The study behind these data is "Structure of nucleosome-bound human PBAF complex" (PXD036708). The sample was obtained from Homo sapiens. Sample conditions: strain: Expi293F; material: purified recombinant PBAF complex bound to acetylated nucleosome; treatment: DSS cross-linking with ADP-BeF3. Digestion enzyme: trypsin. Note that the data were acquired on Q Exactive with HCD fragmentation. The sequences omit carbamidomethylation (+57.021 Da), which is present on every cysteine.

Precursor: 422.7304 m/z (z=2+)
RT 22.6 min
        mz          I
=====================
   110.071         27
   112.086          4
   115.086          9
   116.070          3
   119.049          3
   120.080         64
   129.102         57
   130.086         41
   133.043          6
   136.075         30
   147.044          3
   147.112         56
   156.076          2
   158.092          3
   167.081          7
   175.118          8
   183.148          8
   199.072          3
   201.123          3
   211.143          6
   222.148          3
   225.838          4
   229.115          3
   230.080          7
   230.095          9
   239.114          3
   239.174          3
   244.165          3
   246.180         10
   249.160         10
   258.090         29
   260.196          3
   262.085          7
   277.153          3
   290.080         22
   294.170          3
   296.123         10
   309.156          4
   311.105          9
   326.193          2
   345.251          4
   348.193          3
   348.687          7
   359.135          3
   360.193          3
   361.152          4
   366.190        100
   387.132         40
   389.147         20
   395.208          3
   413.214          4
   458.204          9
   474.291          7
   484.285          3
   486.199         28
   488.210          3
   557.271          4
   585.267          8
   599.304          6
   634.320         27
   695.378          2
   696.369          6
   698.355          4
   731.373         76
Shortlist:
#1 IPCEVVK - almost certain, 99%
Theoretical neutral mass: 843.4524 Da | Explained intensity: 58% | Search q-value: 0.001 | Protein match: AT-rich interactive domain-containing protein 2 (ARID2, Q68CP9) | Residues: 709-715 | Observed mass: 843.446 Da | Termini: one end was not made by the enzyme | Order not shown by the fragments: none
Fragment annotation: 129.10 -> y(1)-H2O+; 130.09 -> y(1)-NH3+; 133.04 -> immonium C(cam); 147.11 -> y(1)+; 183.15 -> a(2)+; 211.14 -> b(2)+; 246.18 -> y(2)+; 345.25 -> y(3)+; 366.19 -> y(6)++; 387.13 -> internal PCE; 389.15 -> internal CEV; 474.29 -> y(4)+; 486.20 -> internal PCEV; 585.27 -> internal PCEVV; 634.32 -> y(5)+; 698.36 -> b(6)+; 731.37 -> y(6)+